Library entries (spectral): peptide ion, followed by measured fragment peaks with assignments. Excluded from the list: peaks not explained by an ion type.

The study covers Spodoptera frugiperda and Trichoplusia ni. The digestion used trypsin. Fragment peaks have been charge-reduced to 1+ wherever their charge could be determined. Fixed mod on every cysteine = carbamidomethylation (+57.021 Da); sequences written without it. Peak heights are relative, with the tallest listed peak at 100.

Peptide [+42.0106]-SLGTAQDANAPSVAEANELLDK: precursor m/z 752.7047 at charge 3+
<pre>
(147.1125, 3) "y1"
(167.0813, 8) "int(PS-H2O)"
(171.1133, 3) "int(LG)"
(185.0918, 8) "int(PS)"
(187.1080, 16) "int(SV)"
(225.1226, 19) "b2-H2O"
(243.1343, 8) "b2"
(244.0938, 4) "int(QD)"
(262.1396, 8) "y2"
(284.1601, 4) "int(PSV)"
(300.1551, 17) "b3"
(315.1310, 7) "int(AQD)"
(355.1990, 3) "int(APSV)"
(357.1758, 3) "int(NEL)"
(375.2235, 11) "y3"
(383.1938, 14) "b4-H2O"
(401.2041, 9) "b4"
(428.2123, 3) "int(ANEL)"
(454.2285, 12) "b5-H2O"
(488.3085, 3) "y4"
(697.3199, 10) "b7-H2O"
(731.3937, 12) "y6"
(802.4336, 26) "y7"
(882.3936, 3) "b9-H2O"
(931.4757, 33) "y8"
(953.4310, 10) "b10-H2O"
(971.4411, 14) "b10"
(1002.5128, 51) "y9"
(1101.5839, 8) "y10"
(1188.6084, 11) "y11"
(1267.6469, 5) "y12-H2O"
(1285.6630, 100) "y12"
(1356.6854, 3) "y13"
</pre>
Est. probability: 99%